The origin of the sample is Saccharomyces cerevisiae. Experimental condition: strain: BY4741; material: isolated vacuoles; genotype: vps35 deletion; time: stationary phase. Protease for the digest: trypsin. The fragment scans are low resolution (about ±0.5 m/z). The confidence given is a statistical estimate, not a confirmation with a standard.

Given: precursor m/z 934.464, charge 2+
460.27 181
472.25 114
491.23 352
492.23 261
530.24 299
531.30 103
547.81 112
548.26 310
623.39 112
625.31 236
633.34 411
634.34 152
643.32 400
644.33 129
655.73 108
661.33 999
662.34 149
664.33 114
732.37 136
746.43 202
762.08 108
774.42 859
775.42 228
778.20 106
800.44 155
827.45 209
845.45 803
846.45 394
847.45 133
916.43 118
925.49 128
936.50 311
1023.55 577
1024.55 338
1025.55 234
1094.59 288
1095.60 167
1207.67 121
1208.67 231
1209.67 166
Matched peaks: y5 623.39; y9 1023.55; y10 +A 1094.59; y10++ 547.81; y11 +I 1207.67; b6 491.23; b7 +G 548.26; b8 +I 661.33; b9 +I 774.42; b10 +A 845.45; b7-H2O 530.24; b8-H2O 643.32; b10-H2O 827.45; a8 633.34; a9 746.43; p-H2O++ 925.49; b7-H2O isotope 531.30; b8-H2O isotope 644.33; b8 isotope 662.34; b9 isotope 775.42; b10 isotope 846.45; y9 isotope 1024.55; y10 isotope 1095.60
Best hit: MSSGGAGIIAPSTDSLTFR - 0.90
Chemical formula: C79H130N22O28S
Matched intensity: 73%
Measured neutral mass: 1866.913 Da
Order not shown by the fragments: M1-A6, P11-D14, S15-R19